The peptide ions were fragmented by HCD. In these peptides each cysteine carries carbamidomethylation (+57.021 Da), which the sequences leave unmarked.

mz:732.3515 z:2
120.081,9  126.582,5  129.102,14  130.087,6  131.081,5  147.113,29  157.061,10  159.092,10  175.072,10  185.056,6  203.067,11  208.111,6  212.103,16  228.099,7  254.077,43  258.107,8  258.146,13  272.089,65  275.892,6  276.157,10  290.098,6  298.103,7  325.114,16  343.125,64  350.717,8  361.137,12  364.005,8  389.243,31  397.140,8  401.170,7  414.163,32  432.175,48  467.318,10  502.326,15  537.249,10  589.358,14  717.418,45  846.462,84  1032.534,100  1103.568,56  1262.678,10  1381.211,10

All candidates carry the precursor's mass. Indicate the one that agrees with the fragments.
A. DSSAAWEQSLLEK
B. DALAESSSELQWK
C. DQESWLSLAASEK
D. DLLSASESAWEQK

A: DSSAAWEQSLLEK.

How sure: 0.99
Assignments: 147.113 = y1; 276.157 = y2; 389.243 = y3; 502.326 = y4; 589.358 = y5; 717.418 = y6; 846.462 = y7; 1032.534 = y8; 1103.568 = y9; 203.067 = b2; 290.098 = b3; 361.137 = b4; 432.175 = b5; 129.102 = y1-H2O; 130.087 = y1-NH3; 258.146 = y2-H2O; 185.056 = b2-H2O; 272.089 = b3-H2O; 343.125 = b4-H2O; 414.163 = b5-H2O; 175.072 = a2; 258.107 = EQ internal; 159.092 = imm. W